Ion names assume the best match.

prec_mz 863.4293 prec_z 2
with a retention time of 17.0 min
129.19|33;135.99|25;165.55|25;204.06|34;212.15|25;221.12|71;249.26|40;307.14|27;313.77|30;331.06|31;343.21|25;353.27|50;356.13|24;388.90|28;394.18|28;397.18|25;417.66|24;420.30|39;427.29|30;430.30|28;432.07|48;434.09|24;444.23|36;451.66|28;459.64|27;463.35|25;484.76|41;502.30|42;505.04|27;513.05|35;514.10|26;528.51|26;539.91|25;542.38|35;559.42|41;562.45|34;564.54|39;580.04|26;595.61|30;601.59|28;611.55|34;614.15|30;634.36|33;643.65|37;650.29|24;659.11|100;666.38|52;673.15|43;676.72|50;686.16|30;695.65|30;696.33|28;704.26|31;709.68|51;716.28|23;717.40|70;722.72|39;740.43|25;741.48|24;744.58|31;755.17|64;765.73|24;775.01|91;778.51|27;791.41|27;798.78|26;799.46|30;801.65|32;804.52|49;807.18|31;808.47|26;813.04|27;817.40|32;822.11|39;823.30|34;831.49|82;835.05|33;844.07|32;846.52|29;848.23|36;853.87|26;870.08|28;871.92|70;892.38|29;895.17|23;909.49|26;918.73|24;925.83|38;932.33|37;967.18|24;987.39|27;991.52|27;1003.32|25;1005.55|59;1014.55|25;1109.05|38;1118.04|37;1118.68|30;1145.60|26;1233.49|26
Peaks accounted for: 502.30 = y4, 601.59 = y5, 817.40 = y7, 918.73 = y8, 1005.55 = y9, 1118.68 = y10, 808.47 = b7, 909.49 = b8, 129.19 = y1-H2O, 704.26 = b6-NH3, 791.41 = b7-NH3, 892.38 = b8-NH3
Candidates:
#1 AM[Oxidation]M[Oxidation]QNLSTESVINKK	very likely
Formula: C70H124N20O26S2 | Protein: DNA-directed RNA polymerase subunit beta' (rpoC, P57145) | Residues the ladder does not order: A1-N5, E9-S10, I12-K15

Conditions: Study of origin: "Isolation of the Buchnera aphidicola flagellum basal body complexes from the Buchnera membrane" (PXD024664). Sampled organism(s): Buchnera aphidicola str. APS (Acyrthosiphon pisum). Sample details: strain: APS (symbiont of Acyrthosiphon pisum); material: Buchnera cells isolated from pea aphids; host: Acyrthosiphon pisum line LSR1, 4th instar. The digesting enzyme was trypsin. Instrument for these spectra: Orbitrap Fusion. Fragment masses are of low resolution, good to about 0.5 m/z.